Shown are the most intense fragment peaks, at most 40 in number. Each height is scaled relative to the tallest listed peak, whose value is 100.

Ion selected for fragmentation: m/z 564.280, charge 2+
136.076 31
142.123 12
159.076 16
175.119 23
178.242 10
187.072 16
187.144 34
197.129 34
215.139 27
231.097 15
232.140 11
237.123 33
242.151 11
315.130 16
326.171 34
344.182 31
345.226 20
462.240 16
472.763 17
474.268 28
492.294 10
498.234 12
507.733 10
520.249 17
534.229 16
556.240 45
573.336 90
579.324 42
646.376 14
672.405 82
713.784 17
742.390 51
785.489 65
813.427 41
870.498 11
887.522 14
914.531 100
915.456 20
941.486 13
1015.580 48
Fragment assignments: 136.08: imm Y | 159.08: a2 | 175.12: y1 | 187.07: b2 | 232.14: y2 | 315.13: b3 | 345.23: y3 | 462.24: y8-H2O^2 | 492.29: y4 | 579.32: y5 | 742.39: y6 | 813.43: y7 | 941.49: y8
Match: GEQAYSFLGR (99%)
Modifications: none | Molecular formula: C50H74N14O16 | Bond coverage: 8 of 9 | Protein: 3'-5' exonuclease DinG (dinG, Q2RJC1) | Residues whose order the peaks leave open: G1-E2
Another precursor seems to contribute: ITELVVEVAR (2+), giving 215.14: b2 | 344.18: b3 | 474.27: y4 | 573.34: y5 | 672.41: y6 | 785.49: y7 | 914.53: y8 | 1015.58: y9

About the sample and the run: Sample organism: Moorella thermoacetica ATCC 39073. Enzyme used for proteolysis: trypsin. MS2 spectra: HCD, acquired on Orbitrap Fusion Lumos.